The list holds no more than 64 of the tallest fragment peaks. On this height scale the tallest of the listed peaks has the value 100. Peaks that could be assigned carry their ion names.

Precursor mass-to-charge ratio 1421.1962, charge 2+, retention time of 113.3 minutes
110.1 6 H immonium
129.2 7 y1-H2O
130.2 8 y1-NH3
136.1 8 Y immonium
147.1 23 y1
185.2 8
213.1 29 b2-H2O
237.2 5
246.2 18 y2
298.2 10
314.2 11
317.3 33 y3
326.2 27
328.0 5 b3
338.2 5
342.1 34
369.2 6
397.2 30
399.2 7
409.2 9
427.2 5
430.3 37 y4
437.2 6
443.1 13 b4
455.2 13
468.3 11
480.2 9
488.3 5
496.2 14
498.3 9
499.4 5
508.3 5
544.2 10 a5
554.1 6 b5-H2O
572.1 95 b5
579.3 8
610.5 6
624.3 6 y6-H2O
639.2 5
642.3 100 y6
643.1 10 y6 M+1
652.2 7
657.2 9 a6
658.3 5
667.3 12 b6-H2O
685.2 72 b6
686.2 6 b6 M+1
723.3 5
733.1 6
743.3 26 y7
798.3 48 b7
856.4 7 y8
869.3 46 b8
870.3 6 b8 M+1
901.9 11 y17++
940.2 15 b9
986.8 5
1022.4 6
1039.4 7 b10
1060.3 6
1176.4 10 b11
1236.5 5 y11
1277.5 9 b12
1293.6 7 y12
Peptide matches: {"C[Pyro-carbamidomethyl]SPDELIAAVHTVATGGC[Carbamidomethyl]YLTPDIAVK": 0.70, "another sequence or form": 0.30}
Observed mass: 2840.378 Da

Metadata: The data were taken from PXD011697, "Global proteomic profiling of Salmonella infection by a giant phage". Taxonomy: Salmonella phage SPN3US. Conditions of this sample: material: cells; medium: M9CA medium with glucose. Cleaved with trypsin. Instrument = Orbitrap Fusion Lumos. Fragment masses are of low resolution, good to about 0.5 m/z.